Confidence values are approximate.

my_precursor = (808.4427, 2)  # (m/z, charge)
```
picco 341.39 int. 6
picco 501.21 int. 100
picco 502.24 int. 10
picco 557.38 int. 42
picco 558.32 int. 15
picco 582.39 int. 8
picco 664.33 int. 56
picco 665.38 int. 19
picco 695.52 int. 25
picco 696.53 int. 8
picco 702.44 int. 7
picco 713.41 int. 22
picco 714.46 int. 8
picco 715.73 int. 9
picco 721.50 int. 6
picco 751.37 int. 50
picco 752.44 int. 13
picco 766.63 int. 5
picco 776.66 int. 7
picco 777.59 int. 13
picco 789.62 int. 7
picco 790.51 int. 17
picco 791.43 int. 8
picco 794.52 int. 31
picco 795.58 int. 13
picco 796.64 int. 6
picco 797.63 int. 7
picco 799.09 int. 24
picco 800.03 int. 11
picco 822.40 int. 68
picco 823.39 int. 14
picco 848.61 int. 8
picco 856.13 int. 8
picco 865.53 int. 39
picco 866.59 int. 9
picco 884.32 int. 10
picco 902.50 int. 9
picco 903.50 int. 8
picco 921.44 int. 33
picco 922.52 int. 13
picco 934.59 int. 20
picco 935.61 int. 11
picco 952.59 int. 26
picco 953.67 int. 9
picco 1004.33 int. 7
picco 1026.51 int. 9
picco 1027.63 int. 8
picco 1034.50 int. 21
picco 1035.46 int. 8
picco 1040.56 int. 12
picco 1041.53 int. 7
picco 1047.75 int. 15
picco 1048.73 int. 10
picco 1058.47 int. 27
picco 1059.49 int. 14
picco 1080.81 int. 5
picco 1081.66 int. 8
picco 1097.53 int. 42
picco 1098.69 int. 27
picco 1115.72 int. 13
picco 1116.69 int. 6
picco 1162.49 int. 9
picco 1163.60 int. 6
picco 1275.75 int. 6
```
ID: VLQLQLVASYPNDR, 99%
Calculated monoisotopic mass: 1614.8730 Da; Precursor error: -1.3 ppm; Intensity explained: 61%; Backbone bonds with an ion: 9 of 13; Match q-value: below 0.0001
Annotated peaks:
341.39 → b3
501.21 → y4
502.24 → y4 M+1
582.39 → b5
664.33 → y5
665.38 → y5 M+1
695.52 → b6
696.53 → b6 M+1
702.44 → y12++
751.37 → y6
752.44 → y6 M+1
776.66 → b7-H2O
777.59 → b7-NH3
794.52 → b7
795.58 → b7 M+1
822.40 → y7
823.39 → y7 M+1
848.61 → b8-NH3
865.53 → b8
866.59 → b8 M+1
921.44 → y8
922.52 → y8 M+1
934.59 → b9-H2O
952.59 → b9
953.67 → b9 M+1
1034.50 → y9
1035.46 → y9 M+1
1115.72 → b10
1116.69 → b10 M+1
1162.49 → y10
1163.60 → y10 M+1
1275.75 → y11

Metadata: The study's record names Bathymodiolus thermophilus and Bathymodiolus azoricus. Experimental condition: material: gill tissue. The digestion used trypsin. Expect fragment mass errors of up to 0.5 m/z.